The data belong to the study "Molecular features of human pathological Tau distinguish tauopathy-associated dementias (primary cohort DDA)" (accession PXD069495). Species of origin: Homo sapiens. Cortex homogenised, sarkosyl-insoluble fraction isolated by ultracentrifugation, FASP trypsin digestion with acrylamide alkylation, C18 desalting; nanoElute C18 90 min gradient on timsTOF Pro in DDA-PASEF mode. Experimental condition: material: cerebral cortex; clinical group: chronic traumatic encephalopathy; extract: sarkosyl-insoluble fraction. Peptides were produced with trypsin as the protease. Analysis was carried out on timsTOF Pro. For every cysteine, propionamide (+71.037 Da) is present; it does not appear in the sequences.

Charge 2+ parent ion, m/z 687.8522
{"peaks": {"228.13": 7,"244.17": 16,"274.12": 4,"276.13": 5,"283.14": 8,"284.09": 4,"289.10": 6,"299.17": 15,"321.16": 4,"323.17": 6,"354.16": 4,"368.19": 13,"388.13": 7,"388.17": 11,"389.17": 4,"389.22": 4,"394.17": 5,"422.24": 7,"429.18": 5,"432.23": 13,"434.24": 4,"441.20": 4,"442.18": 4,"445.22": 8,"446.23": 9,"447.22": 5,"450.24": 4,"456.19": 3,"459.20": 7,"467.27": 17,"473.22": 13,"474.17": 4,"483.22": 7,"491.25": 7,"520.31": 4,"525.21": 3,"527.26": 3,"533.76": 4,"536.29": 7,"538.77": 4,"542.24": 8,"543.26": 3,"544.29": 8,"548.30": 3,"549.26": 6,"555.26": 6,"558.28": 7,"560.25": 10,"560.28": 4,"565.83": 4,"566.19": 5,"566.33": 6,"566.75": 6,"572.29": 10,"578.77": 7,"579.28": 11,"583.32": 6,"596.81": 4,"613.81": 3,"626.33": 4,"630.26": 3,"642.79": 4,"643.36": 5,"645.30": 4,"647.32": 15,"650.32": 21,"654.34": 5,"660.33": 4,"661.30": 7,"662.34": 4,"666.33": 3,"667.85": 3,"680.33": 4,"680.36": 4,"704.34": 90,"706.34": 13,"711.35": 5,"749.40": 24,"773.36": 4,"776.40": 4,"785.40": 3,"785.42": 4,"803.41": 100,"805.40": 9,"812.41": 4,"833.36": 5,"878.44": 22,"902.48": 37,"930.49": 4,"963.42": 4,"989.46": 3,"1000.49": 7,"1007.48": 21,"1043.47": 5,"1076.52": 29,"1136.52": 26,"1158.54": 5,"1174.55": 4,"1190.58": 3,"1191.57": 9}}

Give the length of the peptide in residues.
Length: 13 residues.

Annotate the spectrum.
- y2, 244.17
- y4, 432.23
- y5, 560.28
- y6, 647.32
- y7, 704.34
- y8, 803.41
- y9, 902.48
- y10, 1076.52
- y10++, 538.77
- y11, 1190.58
- b3, 299.17
- b4, 473.22
- b5, 572.29
- b10, 1000.49
- y5-NH3, 543.26
- y8-H2O, 785.40
- b4-NH3, 456.19
- b5-NH3, 555.26
- b6-NH3, 654.34
- b7-NH3, 711.35
- a4, 445.22
- a5, 544.29
- int(LN), 228.13
- int(CV), 274.12
- int(NC), 289.10
- int(NCV), 388.17

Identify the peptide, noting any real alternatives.
ALNCVVGSQGMPK (99%)

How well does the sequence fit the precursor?
That is an error of +7.5 ppm, since the calculated m/z is 687.8470.